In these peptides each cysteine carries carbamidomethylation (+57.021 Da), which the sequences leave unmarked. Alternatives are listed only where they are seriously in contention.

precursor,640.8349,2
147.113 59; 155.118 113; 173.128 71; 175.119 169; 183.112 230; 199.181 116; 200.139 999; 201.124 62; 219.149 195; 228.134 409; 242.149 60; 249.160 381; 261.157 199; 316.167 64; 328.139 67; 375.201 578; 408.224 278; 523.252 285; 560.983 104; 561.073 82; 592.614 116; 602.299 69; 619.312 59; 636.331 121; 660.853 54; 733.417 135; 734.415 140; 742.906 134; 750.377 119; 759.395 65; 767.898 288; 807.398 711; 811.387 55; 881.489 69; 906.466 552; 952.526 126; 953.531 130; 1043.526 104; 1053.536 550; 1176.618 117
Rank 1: NLFVGNLN[Deamidated]FNK, probability 99%
Calculated monoisotopic mass: 1279.6561 Da
Error: -0.7 ppm
Share of listed intensity explained: 60%
Bond coverage: 9 of 10
Protein: Nucleolin (NCL, P19338)
Measured neutral mass: 1279.655 Da
Stretches of unproven order: N1-L2
Peak assignments:
- 147.113: y1
- 200.139: a2
- 228.134: b2
- 261.157: y2
- 375.201: b3
- 408.224: y3
- 523.252: y4
- 619.312: y5-NH3
- 636.331: y5
- 750.377: y6
- 807.398: y7
- 906.466: y8
- 1053.536: y9

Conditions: Sample organism: Homo sapiens. Sample details: strain: NB4; material: cells; medium: RPMI-1640; method: label-free nanoLC-MS/MS, Q Exactive, Top10 HCD. Spectra were acquired by HCD fragmentation.